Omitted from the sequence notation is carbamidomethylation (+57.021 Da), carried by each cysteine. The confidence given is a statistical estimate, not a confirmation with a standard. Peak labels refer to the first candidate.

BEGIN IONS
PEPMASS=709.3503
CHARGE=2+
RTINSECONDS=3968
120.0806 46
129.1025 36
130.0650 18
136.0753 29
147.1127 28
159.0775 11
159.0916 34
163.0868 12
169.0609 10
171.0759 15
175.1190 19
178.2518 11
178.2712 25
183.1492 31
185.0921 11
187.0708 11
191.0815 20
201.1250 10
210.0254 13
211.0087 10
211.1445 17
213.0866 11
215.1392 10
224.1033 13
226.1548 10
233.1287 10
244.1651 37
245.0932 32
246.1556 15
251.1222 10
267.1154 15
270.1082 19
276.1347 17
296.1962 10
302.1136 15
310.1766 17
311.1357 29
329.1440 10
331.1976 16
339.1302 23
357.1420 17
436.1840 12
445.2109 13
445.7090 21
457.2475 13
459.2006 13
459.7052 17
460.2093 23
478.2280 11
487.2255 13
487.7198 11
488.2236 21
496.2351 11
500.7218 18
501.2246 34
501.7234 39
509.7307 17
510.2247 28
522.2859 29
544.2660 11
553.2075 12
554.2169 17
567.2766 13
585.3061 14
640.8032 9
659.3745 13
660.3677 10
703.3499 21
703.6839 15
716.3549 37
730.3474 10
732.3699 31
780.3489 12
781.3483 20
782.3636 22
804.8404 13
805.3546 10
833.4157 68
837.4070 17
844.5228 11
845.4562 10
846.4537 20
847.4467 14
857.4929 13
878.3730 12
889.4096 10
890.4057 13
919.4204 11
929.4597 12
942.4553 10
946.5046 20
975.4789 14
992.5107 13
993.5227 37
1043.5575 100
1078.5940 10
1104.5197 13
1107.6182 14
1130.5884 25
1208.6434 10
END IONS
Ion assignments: 120.0806 -> Imm-F; 129.1025 -> y1-H2O; 136.0753 -> Imm-Y; 147.1127 -> y1; 159.0775 -> a2; 169.0609 -> b2-H2O; 187.0708 -> b2; 270.1082 -> b3-H2O; 310.1766 -> y2; 357.1420 -> b4-H2O; 457.2475 -> y3; 522.2859 -> y8++; 567.2766 -> b6-H2O; 585.3061 -> y4; 732.3699 -> y5; 833.4157 -> b8; 929.4597 -> y7-NH3; 946.5046 -> y7; 1043.5575 -> y8; 1130.5884 -> y9
Likeliest peptide: EGTSPITFQFYK
Assignment confidence: 0.99
Next best: none in contention
Modified residues: none; Calculated mass: 1416.6925 Da; Precursor mass error: -4.6 ppm; Explained intensity: 29%; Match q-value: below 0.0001; Taxon: Mus musculus; Measured neutral mass: 1416.686 Da; Residues the ladder does not order: E1-G2, I6-T7

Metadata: The sample analysed here came from Mus musculus. Experimental condition: material: kidney; time: adult; extract: 80S ribosome (monosome) proteins. Protease used: trypsin. Which instrument and fragmentation? Orbitrap Fusion Lumos and HCD.